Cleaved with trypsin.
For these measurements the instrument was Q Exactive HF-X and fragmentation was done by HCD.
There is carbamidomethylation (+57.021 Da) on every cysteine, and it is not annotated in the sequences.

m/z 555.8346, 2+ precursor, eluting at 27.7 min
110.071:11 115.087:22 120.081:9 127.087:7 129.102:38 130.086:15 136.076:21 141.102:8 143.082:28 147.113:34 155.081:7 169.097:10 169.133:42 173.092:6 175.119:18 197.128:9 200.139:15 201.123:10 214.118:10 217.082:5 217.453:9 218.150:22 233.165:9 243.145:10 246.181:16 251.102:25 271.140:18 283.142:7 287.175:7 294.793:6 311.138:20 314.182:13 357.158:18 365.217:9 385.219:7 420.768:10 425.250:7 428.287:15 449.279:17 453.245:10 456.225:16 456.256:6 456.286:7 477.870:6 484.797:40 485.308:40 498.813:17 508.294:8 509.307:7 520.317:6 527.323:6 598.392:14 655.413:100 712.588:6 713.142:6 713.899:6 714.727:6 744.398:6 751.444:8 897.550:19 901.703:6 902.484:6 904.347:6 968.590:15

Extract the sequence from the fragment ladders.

The precursor appears at m/z 555.8346 with charge 2+; its neutral mass is 1109.655 Da.

y ions read from the C-terminal end; the starting point is water plus a proton (19.018):
y1 147.113: +128.095 = K
y2 218.150: +71.037 = A
y4 428.287: +210.137 = a gap that could be L/I + P
y5 485.308: +57.021 = G
y6 598.392: +113.084 = L/I
y7 655.413: +57.021 = G
y? 897.550: +242.137 = a gap that could be E + L/I, or K + N
y? 968.590: +71.040 = A
Step from the last y ion to MH+: 142.07 = possibly A + A

b ions read from the N-terminal end; the starting point is a proton (1.007):
b2 143.082: +142.075 = possibly A + A
b3 214.118: +71.036 = A
b? 456.256: +242.138 = a gap that could be E + L/I, or K + N

Together the steps give [142.075 Da]A[242.138 Da]GLG[210.137 Da]AK, with each open stretch written as its mass. Each L may be isoleucine.

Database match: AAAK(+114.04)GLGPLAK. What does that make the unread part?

142.075 Da is AA, whose residues add up to 142.074.
242.138 Da is K(+114.04), whose residues add up to 242.138.
210.137 Da is PL, whose residues add up to 210.137.
The whole peptide comes to 1109.656 Da, against 1109.655 measured.

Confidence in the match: 99%
What each peak is: 655.413 y7, 484.797 y9^2, 485.308 y5, 129.102 y1-H2O, 147.113 y1, 143.082 b2, 115.087 a2, 218.150 y2, 897.550 y8, 449.279 y8^2, 968.590 y9, 130.086 y1-NH3, 428.287 y4, 200.139 y2-H2O, 598.392 y6, 314.182 int. AK(+114.04), 201.123 y2-NH3, 214.118 b3, 155.081 int. GP, 385.219 int. AAK(+114.04), 127.087 int. GP-CO, 456.256 b4, 520.317 y10^2